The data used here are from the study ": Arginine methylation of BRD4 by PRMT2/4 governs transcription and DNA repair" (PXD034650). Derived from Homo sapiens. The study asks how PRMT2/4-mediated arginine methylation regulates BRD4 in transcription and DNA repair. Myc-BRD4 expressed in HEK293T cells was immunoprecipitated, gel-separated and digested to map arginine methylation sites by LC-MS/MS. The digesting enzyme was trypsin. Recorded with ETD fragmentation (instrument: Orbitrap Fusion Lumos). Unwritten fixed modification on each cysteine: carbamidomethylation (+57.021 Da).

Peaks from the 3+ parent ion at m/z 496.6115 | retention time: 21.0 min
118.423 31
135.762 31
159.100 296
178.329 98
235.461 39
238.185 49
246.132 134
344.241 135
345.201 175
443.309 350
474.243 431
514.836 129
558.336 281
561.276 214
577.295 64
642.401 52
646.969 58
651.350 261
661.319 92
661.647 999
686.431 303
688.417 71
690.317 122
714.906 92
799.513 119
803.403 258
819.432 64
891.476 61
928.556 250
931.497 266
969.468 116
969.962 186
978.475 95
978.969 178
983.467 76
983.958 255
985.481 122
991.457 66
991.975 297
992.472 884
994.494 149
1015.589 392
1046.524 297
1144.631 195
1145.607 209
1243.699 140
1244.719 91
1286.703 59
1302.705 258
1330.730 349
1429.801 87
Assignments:
- z(1)+, 159.100
- z(2)+, 246.132
- c(3)+, 344.241
- z(3)+, 345.201
- c(4)+, 443.309
- z(4)+, 474.243
- c(5)+, 558.336
- z(5)+, 561.276
- y(5)+, 577.295
- z(11)++, 651.350
- c(6)+, 686.431
- z(6)+, 690.317
- c(7)+, 799.513
- z(7)+, 803.403
- c(8)+, 928.556
- z(8)+, 931.497
- c(9)+, 1015.589
- z(9)+, 1046.524
- c(10)+, 1144.631
- c(11)+, 1243.699
- z(11)+H+, 1302.705
- c(12)+, 1330.730
Match: AVRVDKLESEVSR (prob. 0.99)
Modified residues: none
Calculated monoisotopic mass: 1486.8104 Da
Precursor mass error: +1.6 ppm
Bonds covered: 11 of 12
Protein's organism: Homo sapiens
Neutral mass: 1486.813 Da
Order taken from the database: A1-V2